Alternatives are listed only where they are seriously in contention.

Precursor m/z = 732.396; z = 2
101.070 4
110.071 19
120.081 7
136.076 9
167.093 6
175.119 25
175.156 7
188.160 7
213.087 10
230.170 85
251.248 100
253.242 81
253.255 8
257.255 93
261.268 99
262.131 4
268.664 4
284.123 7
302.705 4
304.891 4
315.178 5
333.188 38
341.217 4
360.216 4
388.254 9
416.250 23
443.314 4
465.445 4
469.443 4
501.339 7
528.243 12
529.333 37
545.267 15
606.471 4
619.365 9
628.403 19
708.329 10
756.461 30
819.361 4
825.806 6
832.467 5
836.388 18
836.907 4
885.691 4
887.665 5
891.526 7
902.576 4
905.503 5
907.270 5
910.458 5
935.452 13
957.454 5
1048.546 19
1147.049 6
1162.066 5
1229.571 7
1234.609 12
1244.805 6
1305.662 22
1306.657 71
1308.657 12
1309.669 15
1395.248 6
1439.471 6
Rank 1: [TMT6plex]-WLVQYPDASR
Match confidence: 99%
Formula: C65[13C]4H103N16[15N]O18
Theoretical neutral mass: 1462.7772 Da
Explained intensity: 36%
Bonds covered: 7 of 9
Protein's organism: Mytilus galloprovincialis
Measured neutral mass: 1462.777 Da
Residues the ladder does not order: P6-D7, A8-S9
What each peak is:
| m/z | ion |
|---|---|
| 230.170 | whole tag |
| 333.188 | y3 |
| 529.333 | b2 |
| 756.461 | b4 |
| 175.119 | y1 |
| 416.250 | b1 |
| 1048.546 | y9 |
| 628.403 | b3 |
| 836.388 | y7 |
| 545.267 | y5 |
| 935.452 | y8 |
| 528.243 | y5-NH3 |
| 708.329 | y6 |
| 136.076 | Y immonium |
| 388.254 | a1 |
| 501.339 | a2 |
| 284.123 | internal PDA |
| 315.178 | y3-H2O |
| 341.217 | internal LVQ |
| 819.361 | y7-NH3 |
| 101.070 | Q immonium |

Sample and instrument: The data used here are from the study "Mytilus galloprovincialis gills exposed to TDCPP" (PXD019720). Sampled organism(s): Mytilus galloprovincialis. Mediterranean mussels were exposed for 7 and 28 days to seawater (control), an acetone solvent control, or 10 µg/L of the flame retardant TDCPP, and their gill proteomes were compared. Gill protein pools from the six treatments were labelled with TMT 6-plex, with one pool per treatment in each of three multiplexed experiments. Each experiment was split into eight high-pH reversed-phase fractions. The sample: run type: fraction series; material: gills; mixed conditions: control, solvent control (acetone) and TDCPP 10 µg/L at 7 and 28 days; extract: high pH reversed-phase peptide fraction; fraction: fraction 6. The enzyme used for digestion was trypsin. Recorded on LTQ Orbitrap Elite.